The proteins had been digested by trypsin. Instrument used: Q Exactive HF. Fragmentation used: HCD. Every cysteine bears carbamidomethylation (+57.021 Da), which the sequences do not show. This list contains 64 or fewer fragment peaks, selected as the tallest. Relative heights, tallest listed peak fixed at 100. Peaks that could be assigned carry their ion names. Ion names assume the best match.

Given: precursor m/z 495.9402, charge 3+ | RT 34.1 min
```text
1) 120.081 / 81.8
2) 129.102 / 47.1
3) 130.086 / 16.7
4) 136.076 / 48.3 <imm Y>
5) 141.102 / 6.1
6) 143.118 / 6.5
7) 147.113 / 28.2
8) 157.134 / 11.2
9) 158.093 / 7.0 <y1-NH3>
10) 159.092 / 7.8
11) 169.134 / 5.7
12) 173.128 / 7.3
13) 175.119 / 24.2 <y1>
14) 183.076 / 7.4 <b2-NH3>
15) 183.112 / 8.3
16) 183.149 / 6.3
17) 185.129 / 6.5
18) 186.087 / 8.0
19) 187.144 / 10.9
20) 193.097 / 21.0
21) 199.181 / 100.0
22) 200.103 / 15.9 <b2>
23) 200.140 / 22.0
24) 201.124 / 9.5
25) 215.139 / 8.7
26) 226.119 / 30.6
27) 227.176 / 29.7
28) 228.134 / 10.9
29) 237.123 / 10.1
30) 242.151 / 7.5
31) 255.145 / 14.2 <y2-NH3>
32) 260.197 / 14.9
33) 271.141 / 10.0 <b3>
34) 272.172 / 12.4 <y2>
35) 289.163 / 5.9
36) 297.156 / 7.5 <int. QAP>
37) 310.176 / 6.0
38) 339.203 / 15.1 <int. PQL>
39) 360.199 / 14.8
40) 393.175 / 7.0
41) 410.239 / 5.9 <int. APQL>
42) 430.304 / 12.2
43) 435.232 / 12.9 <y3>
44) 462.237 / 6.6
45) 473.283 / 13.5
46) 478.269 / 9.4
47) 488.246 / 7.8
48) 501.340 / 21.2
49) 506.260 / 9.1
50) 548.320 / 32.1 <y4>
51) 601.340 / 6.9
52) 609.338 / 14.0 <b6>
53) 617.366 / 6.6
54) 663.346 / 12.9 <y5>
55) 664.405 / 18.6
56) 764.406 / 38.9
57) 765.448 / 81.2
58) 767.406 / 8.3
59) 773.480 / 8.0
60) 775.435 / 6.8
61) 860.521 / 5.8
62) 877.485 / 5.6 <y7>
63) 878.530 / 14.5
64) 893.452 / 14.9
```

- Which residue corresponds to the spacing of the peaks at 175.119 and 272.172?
  Here the gap is 97.053, a match for proline (P) with its residue mass of 97.053.

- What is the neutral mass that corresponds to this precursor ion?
  Subtract 1.00728 from the m/z and multiply the result by 3: 1484.799 Da.

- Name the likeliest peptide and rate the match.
  AQAPQLITDIYPR
Certainty: very strong, 99%